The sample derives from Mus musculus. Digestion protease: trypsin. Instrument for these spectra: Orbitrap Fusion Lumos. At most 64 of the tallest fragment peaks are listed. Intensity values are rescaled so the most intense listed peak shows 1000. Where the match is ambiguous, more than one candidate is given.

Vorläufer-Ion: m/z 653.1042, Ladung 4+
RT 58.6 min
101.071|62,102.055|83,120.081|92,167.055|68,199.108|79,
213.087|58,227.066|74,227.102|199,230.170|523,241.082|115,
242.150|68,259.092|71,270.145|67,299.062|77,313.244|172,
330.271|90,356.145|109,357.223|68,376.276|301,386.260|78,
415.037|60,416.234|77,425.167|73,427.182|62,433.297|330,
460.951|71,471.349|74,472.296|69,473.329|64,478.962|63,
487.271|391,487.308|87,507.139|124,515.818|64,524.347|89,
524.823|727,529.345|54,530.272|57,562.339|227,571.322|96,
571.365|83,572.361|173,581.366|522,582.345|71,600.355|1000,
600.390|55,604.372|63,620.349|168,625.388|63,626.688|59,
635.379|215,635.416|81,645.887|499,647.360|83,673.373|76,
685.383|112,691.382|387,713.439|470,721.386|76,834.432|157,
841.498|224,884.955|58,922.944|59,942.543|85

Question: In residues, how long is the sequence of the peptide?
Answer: Its length is 17 residues.

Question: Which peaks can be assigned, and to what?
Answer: 101.071 [immonium Q], 102.055 [immonium E], 199.108 [internal-TP], 227.102 [internal-PE], 230.170 [intact tag], 241.082 [internal-EE-H2O], 242.150 [internal-LQ], 259.092 [internal-EE], 376.276 [y1], 416.234 [b2], 433.297 [y2], 471.349 [internal-IK[+229.1629]], 487.271 [b3], 487.308 [internal-K[+229.1629]E], 507.139 [internal-PEC[+47.9847]E], 515.818 [y5-H2O++], 524.823 [y5++], 562.339 [y3], 572.361 [y6-H2O++], 581.366 [y6++], 582.345 [b4-H2O], 600.355 [b4], 600.390 [internal-EIK[+229.1629]], 645.887 [y7++], 673.373 [y4-H2O], 691.382 [y4], 713.439 [b5], 721.386 [y8++], 834.432 [y10++], 841.498 [b6], 884.955 [y11++], 942.543 [b7]

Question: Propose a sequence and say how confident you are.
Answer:
- [+229.1629]-GEALLQTPEC[+47.9847]EIK[+229.1629]EEGK[+229.1629], probability 0.90

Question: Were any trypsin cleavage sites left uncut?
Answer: The missed-cleavage count is 1, with no cut after K13.

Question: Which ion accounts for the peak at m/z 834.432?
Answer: Peak at m/z 834.432, assigned y10++: the last 10 residues (PECEIKEEGK), charge 2+.

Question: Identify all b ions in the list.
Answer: b2, b3, b4, b5, b6 and b7.